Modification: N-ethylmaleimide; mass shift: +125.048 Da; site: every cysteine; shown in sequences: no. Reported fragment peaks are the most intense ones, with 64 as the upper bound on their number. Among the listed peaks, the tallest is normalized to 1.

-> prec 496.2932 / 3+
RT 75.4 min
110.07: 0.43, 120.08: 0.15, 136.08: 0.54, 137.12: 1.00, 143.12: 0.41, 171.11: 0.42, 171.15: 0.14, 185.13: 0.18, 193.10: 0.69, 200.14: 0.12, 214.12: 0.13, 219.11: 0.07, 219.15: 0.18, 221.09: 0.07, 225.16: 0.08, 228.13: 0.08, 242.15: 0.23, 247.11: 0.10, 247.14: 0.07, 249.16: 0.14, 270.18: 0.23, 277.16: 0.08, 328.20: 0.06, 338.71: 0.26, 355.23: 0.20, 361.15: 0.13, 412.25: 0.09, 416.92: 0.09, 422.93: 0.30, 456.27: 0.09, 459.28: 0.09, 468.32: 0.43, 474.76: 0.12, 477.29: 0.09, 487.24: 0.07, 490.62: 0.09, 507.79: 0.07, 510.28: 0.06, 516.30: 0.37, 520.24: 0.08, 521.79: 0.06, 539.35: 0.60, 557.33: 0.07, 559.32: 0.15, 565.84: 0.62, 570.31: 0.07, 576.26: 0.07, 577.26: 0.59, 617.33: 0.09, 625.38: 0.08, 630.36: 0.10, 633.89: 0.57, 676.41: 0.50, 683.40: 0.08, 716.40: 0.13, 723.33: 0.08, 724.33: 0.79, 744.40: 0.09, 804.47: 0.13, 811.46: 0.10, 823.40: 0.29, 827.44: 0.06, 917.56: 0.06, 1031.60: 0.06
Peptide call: GYK(+8.01)VNLQHALGLR(+10.01) [99%]
Modifications: a heavy SILAC label on K3 and a heavy SILAC label on R13; Share of listed intensity explained: 63%; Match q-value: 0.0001; Neutral mass: 1485.858 Da; Order not fixed by the main ion series: G11-L12
Fragment ions:
ion	m/z
a2	193.10
y10²⁺	565.84
y5	539.35
y11²⁺	633.89
Y immonium	136.08
y6	676.41
y4	468.32
H immonium	110.07
int LG	171.11
int LG-CO	143.12
y9²⁺	516.30
y11³⁺	422.93
y6²⁺	338.71
y5²⁺	270.18
int LQ	242.15
y3	355.23
y1	185.13
int VN	214.12
y7	804.47
b8²⁺	474.76
int NL-CO	200.14
b7	811.46
precursor-NH3³⁺	490.62
y12³⁺	477.29
b4	456.27
y8²⁺	459.28
int NL	228.13
y11-NH3²⁺	625.38
b6	683.40
b2	221.09
y10-NH3²⁺	557.33
b5	570.31
y9-NH3²⁺	507.79
b9²⁺	510.28
y9	1031.60
y8	917.56

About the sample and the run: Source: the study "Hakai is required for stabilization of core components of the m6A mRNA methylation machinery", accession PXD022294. Sample source (organism): Drosophila melanogaster. Cleavage enzyme: trypsin. Which instrument and fragmentation? Q Exactive Plus and HCD.